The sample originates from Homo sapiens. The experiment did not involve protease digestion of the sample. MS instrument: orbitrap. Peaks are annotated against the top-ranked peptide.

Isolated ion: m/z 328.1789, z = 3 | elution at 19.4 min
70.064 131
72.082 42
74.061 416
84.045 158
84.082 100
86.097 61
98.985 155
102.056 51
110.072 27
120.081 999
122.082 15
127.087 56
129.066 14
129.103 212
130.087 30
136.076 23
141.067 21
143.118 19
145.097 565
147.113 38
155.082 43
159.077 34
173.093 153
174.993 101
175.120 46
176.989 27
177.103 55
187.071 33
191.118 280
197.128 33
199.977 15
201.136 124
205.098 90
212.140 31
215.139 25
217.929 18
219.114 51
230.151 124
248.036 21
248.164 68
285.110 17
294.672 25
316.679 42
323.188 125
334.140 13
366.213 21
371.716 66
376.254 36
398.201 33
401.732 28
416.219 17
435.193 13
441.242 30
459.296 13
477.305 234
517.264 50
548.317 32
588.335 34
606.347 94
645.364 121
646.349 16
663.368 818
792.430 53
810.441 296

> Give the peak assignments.
m/z 74.061: y1++
m/z 84.045: imm E-H2O
m/z 84.082: imm K-NH3
m/z 102.056: imm E
m/z 120.081: imm F
m/z 129.103: y1-H2O+
m/z 130.087: y1-NH3+
m/z 145.097: a2+
m/z 147.113: y1+
m/z 155.082: b2-H2O+
m/z 159.077: int GE-CO
m/z 173.093: b2+
m/z 177.103: int FG-CO
m/z 187.071: int GE
m/z 191.118: int AF-CO
m/z 205.098: int FG
m/z 219.114: int AF
m/z 230.151: y2-H2O+
m/z 248.164: y2+
m/z 294.672: y5-H2O++
m/z 323.188: y6-H2O++
m/z 334.140: int FGE
m/z 376.254: y3+
m/z 416.219: int GETK
m/z 441.242: y8++
m/z 459.296: y4-H2O+
m/z 477.305: y4+
m/z 588.335: y5-H2O+
m/z 606.347: y5+
m/z 645.364: y6-H2O+
m/z 646.349: y6-NH3+
m/z 663.368: y6+
m/z 792.430: y7-H2O+
m/z 810.441: y7+

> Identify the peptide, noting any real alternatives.
TAFGETKTK
How sure: 99%